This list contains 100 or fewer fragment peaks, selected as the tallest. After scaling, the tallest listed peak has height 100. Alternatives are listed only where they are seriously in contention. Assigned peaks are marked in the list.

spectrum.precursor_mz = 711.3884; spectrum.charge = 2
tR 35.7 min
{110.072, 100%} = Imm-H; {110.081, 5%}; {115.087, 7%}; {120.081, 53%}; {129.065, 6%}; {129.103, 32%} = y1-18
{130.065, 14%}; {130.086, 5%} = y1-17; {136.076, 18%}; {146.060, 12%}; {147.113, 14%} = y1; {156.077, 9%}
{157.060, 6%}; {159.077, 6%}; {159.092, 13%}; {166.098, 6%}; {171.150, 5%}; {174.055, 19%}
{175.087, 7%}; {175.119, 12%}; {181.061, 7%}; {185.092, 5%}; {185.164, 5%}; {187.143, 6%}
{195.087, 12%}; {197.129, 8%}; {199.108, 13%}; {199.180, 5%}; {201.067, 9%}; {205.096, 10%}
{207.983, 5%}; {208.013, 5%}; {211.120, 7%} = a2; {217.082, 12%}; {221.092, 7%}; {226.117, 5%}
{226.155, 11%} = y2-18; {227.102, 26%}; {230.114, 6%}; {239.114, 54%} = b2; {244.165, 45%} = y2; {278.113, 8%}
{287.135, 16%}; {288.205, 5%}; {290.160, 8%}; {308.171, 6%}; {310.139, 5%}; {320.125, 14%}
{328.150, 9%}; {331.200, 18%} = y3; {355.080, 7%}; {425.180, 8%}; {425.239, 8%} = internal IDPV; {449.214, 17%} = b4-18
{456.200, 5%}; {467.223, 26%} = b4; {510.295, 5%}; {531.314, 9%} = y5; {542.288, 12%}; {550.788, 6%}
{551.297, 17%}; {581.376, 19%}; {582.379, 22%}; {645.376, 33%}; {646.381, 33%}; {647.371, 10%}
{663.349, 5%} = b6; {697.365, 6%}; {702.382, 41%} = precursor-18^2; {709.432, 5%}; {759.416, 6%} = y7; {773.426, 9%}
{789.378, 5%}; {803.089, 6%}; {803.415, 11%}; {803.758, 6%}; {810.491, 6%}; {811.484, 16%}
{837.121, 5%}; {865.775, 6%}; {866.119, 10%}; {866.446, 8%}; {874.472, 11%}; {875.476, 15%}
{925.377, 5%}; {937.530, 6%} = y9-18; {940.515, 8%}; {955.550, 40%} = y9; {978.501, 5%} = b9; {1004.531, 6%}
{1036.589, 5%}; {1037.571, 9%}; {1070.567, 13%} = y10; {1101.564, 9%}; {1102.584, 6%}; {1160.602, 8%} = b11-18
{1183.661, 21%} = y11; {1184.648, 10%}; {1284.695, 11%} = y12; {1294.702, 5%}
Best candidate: HTIDPVIDSLSPK
Match confidence: very high, 99%
Modifications: none
Molecular formula: C63H104N16O21
Calculated mass: 1420.7562 Da
Matched intensity: 39%
Backbone bonds with an ion: 10 of 12
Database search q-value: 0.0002
Protein: Uncharacterized protein (BJF96_g5163, A0A2J8C3F8)
Location: 701-713
Order not fixed by the main ion series: P5-V6, I7-D8

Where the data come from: Digestion enzyme: trypsin. The instrument in this experiment was Q Exactive; ions were fragmented by HCD.